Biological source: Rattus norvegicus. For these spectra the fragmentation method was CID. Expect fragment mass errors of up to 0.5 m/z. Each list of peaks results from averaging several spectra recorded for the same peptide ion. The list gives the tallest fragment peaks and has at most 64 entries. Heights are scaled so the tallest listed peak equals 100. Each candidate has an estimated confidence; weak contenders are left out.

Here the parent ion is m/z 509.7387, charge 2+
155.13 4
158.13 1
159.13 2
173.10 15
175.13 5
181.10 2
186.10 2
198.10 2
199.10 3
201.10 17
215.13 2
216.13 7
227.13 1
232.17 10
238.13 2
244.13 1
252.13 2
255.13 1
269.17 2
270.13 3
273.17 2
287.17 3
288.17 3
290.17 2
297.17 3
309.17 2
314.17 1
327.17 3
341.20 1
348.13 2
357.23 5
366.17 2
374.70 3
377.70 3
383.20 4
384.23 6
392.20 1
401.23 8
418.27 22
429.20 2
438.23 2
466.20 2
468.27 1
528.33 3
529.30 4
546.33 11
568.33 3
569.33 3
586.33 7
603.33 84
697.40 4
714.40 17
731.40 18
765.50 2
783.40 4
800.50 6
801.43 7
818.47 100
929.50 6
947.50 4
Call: AESQGQWGR
Confidence: almost certain, 99%
PTMs: none; Backbone bonds with an ion: 8 of 8; Organism: Rattus norvegicus; Stretches of unproven order: none
Fragment assignments: y7 = 818.47; y5 = 603.33; y3 = 418.27; y6 = 731.40; y6-NH3 = 714.40; b2 = 201.10; a2 = 173.10; y4 = 546.33; y2 = 232.17; y3-NH3 = 401.23; y7-NH3 = 801.43; y5-NH3 = 586.33; y7-H2O = 800.50; y8-H2O = 929.50; y1 = 175.13; y4-NH3 = 529.30; y8 = 947.50; b3-H2O = 270.13; y4-H2O = 528.33; b3 = 288.17; Imm-W = 159.13